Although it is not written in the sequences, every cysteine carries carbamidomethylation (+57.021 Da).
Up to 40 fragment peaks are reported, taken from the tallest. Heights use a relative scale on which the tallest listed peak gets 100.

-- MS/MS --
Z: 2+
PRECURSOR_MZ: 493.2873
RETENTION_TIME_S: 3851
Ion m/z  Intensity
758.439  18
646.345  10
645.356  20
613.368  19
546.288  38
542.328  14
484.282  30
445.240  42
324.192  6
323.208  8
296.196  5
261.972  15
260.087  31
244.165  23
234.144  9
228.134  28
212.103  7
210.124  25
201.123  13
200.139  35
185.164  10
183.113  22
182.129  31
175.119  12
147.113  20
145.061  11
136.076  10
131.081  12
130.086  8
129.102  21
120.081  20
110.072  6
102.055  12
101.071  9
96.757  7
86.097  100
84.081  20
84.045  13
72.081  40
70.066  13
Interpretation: QVIVTPNSK
Confidence in the match: 99%
Modified residues: none
Formula: C43H76N12O14
Calculated monoisotopic mass: 984.5604 Da
Error: -0.4 ppm
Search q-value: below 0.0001
Order not fixed by the main ion series: Q1-V2, P6-N7
Identified fragments:
147.113  y1
234.144  y2
445.240  y4
546.288  y5
645.356  y6
758.439  y7
228.134  b2
129.102  y1-H2O
130.086  y1-NH3
210.124  b2-H2O
323.208  b3-H2O
324.192  b3-NH3
101.071  a1
200.139  a2
484.282  p-H2O 2+
183.113  int(VT-H2O)
201.123  int(VT)
212.103  int(PN)
70.066  Imm-P
72.081  Imm-V
84.045  Imm-Q-NH3
84.081  Imm-K-NH3
86.097  Imm-L/I

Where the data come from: This one is from Trichoplax sp. H2. Sample details: material: whole animals. The proteins had been digested by trypsin. Precursors were fragmented using HCD; instrument: Q Exactive.